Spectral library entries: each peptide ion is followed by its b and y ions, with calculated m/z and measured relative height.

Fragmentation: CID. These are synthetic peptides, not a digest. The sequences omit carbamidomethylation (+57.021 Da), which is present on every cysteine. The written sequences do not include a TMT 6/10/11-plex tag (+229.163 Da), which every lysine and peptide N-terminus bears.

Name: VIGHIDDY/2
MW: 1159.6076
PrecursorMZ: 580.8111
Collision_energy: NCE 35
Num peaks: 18
182.081 3 y1
297.108 5 y2
318.705 30 b4²⁺
329.239 4 b1
375.247 22 b5²⁺
412.135 3 y3
416.695 2 y7²⁺
432.761 61 b6²⁺
442.323 6 b2
490.274 100 b7²⁺
499.344 25 b3
525.219 6 y4
636.403 41 b4
662.278 2 y5
719.299 3 y6
749.487 17 b5
832.384 3 y7
864.514 2 b6

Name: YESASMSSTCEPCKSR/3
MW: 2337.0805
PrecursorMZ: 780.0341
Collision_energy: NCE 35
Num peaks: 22
393.234 18 b1
438.750 100 y5²⁺
503.271 9 y6²⁺
522.276 36 b2
609.308 18 b3
633.810 18 y8²⁺
677.326 9 y9²⁺
680.345 27 b4
720.842 36 y10²⁺
767.377 45 b5
829.879 36 y12²⁺
865.397 18 y13²⁺
876.492 55 y5
898.418 27 b6
908.913 45 y14²⁺
973.434 45 y15²⁺
985.450 18 b7
1005.535 9 y6
1072.482 9 b8
1082.492 64 b15²⁺
1165.566 9 y7
1462.603 27 b11

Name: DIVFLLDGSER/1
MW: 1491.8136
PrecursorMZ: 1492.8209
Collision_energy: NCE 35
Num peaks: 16
448.215 29 y4
458.281 4 b2
557.350 9 b3
563.242 1 y5
676.326 3 y6
704.418 13 b4
789.410 3 y7
817.502 17 b5
930.586 12 b6
936.479 2 y8
1035.547 2 y9
1045.613 46 b7
1102.635 6 b8
1148.631 100 y10
1189.667 6 b9
1318.709 21 b10

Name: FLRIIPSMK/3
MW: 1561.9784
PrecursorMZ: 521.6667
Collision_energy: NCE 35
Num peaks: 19
188.642 1 y1²⁺
323.716 44 b3²⁺
346.204 32 y4²⁺
376.276 15 y1
377.239 8 b1
380.258 17 b4²⁺
402.746 3 y5²⁺
436.800 40 b5²⁺
485.326 7 b6²⁺
490.323 8 b2
507.316 22 y2
528.842 3 b7²⁺
537.339 4 y7²⁺
594.348 43 y3
691.401 100 y4
759.508 1 b4
804.485 7 y5
872.592 10 b5
917.569 6 y6

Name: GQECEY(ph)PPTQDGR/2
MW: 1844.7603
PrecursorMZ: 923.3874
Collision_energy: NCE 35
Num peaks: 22
287.192 4 b1
347.167 2 y3
385.693 2 y7²⁺
415.250 7 b2
475.226 6 y4
544.293 19 b3
576.274 2 y5
673.326 6 y6
704.323 8 b4
716.266 2 y11²⁺
770.379 91 y7
833.366 57 b5
1013.409 24 y8
1076.396 100 b6
1142.451 3 y9
1173.448 4 b7
1302.482 5 y10
1371.549 2 b9
1431.525 1 y11
1499.608 1 b10
1614.635 32 b11
1671.656 4 b12

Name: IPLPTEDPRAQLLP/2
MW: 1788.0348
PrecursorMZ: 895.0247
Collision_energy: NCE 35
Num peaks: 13
343.254 9 b1
553.391 5 b3
697.436 1 y6
724.409 1 b11²⁺
751.492 5 b5
780.951 3 b12²⁺
794.488 100 y7
837.493 9 b13²⁺
880.534 2 b6
995.561 90 b7
1236.658 3 y11
1446.795 20 y13
1447.811 8 b11

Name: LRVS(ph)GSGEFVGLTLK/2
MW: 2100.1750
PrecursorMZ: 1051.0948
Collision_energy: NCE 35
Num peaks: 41
343.254 8 b1
376.276 66 y1
489.360 26 y2
499.355 19 b2
503.829 1 y7²⁺
568.350 3 y8²⁺
590.407 33 y3
596.861 4 y9²⁺
598.424 15 b3
621.808 2 b9²⁺
640.377 3 y10²⁺
668.887 39 y11²⁺
671.342 12 b10²⁺
699.853 14 b11²⁺
703.492 16 y4
752.387 5 y12²⁺
756.395 9 b12²⁺
760.513 61 y5
765.422 4 b4
801.921 10 y13²⁺
806.919 3 b13²⁺
822.444 15 b5
859.581 31 y6
863.461 44 b14²⁺
879.971 13 y14²⁺
909.476 16 b6
966.497 66 b7
1006.650 100 y7
1095.540 22 b8
1135.692 15 y8
1192.714 27 y9
1242.608 14 b9
1279.746 15 y10
1336.767 93 y11
1341.677 27 b10
1398.698 16 b11
1503.766 11 y12
1511.782 17 b12
1602.834 3 y13
1612.830 3 b13
1725.914 14 b14